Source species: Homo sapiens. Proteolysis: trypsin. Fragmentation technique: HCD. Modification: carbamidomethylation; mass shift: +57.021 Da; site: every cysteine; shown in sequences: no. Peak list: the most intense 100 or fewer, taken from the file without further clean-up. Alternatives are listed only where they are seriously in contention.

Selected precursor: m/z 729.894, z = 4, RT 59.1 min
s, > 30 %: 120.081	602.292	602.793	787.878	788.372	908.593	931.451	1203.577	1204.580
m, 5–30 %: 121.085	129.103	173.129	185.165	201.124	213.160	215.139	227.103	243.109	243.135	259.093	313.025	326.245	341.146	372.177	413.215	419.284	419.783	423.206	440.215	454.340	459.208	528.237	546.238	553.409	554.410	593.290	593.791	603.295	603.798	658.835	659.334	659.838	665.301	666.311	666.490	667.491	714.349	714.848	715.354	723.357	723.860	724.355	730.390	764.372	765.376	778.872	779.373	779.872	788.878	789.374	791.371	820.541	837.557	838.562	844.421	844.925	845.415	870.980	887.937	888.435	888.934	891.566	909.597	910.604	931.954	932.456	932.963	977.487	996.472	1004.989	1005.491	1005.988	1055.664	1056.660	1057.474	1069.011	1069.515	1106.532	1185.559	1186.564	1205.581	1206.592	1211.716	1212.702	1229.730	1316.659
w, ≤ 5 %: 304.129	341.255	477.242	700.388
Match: KVLIVLNGAFSSIEEIPENVVHDHEK
Estimated probability: 99%
Lower-ranked matches: n/a
Theoretical neutral mass: 2915.5393 Da; Matched intensity: 95%; Cleavages seen: 20 of 25; Taxon: Homo sapiens; Order not shown by the fragments: K1-L3, N19-V20, H24-K26
Peak labels: 120.081: immonium F, 121.085: immonium F+i, 129.103: y1-H2O, 173.129: int. SI-CO, 185.165: int. VL-CO, 201.124: int. SI, 213.160: int. VL, 215.139: int. IE-CO, 227.103: int. PE, 243.109: int. NGA, 243.135: int. IE, 259.093: int. EE, 326.245: int. VLI, 341.146: int. PEN, 341.255: b3, 372.177: int. IEE, 413.215: y3, 419.284: b8²⁺, 419.783: b8²⁺+i, 440.215: int. PENV, 454.340: b4, 459.208: int. SIEE, 528.237: y4, 553.409: b5, 554.410: b5+i, 593.290: y10-H2O²⁺, 593.791: y10-H2O²⁺+i, 602.292: y10²⁺, 602.793: y10²⁺+i, 603.295: y10²⁺+2i, 603.798: y10²⁺+3i, 658.835: y11²⁺, 659.334: y11²⁺+i, 659.838: y11²⁺+2i, 665.301: y5, 666.490: b6, 667.491: b6+i, 714.349: y12-H2O²⁺, 714.848: y12-NH3²⁺, 715.354: y12-NH3²⁺+i, 723.357: y12²⁺, 723.860: y12²⁺+i, 764.372: y6, 765.376: y6+i, 778.872: y13-H2O²⁺, 779.373: y13-H2O²⁺+i, 779.872: y13-H2O²⁺+2i, 787.878: y13²⁺, 788.372: y13²⁺+i, 788.878: y13²⁺+2i, 789.374: y13²⁺+3i, 820.541: b8-NH3, 837.557: b8, 838.562: b8+i, 844.421: y14²⁺, 844.925: y14²⁺+i, 887.937: y15²⁺, 888.435: y15²⁺+i, 888.934: y15²⁺+2i, 891.566: b9-NH3, 908.593: b9, 909.597: b9+i, 910.604: b9+2i, 931.451: y16²⁺, 931.954: y16²⁺+i, 932.456: y16²⁺+2i, 932.963: y16²⁺+3i, 977.487: y8, 996.472: y17-NH3²⁺, 1004.989: y17²⁺, 1005.491: y17²⁺+i, 1005.988: y17²⁺+2i, 1055.664: b10, 1056.660: b10+i, 1069.011: y19²⁺, 1069.515: y19²⁺+i, 1106.532: y9, 1185.559: y10-H2O, 1186.564: y10-NH3, 1203.577: y10, 1204.580: y10+i, 1205.581: y10+2i, 1206.592: y10+3i, 1211.716: b12-H2O, 1212.702: b12-NH3, 1229.730: b12, 1316.659: y11